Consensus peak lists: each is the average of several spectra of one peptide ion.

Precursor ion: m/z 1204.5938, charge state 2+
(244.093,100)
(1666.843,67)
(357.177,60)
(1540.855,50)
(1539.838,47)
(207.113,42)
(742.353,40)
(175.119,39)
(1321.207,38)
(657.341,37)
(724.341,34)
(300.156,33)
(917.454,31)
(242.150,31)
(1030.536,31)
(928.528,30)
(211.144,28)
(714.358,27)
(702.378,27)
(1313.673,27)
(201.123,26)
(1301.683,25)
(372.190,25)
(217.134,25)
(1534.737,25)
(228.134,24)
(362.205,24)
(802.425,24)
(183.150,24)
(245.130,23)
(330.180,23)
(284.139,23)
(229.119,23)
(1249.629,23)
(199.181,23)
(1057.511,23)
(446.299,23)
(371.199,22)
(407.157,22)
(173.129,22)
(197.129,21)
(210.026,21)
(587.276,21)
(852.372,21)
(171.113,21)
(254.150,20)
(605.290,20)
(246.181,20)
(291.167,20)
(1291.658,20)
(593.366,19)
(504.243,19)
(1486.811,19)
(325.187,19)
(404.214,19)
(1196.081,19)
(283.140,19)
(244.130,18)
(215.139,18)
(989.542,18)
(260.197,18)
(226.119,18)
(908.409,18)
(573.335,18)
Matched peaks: b2 244.093, y2 246.181, b3 357.177, internal IFT 362.205, y4 446.299, b4 504.243, b5-H2O 587.276, y5 593.366, b5 605.290, a6 714.358, b6-H2O 724.341, b6 742.353, b16 2+ 908.409, precursor-NH3 2+ 1196.081, y15 1666.843
Putative peptide: DQIFTHPSMSESLNDLFSLVK 90%
PTMs: none
Chemical formula: C107H166N26O35S
Monoisotopic mass: 2407.1730 Da
Matched intensity: 29%
Backbone bonds with an ion: 8 of 20
Organism: Escherichia coli

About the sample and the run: The sample was taken from Escherichia coli. MS/MS fragmentation: HCD.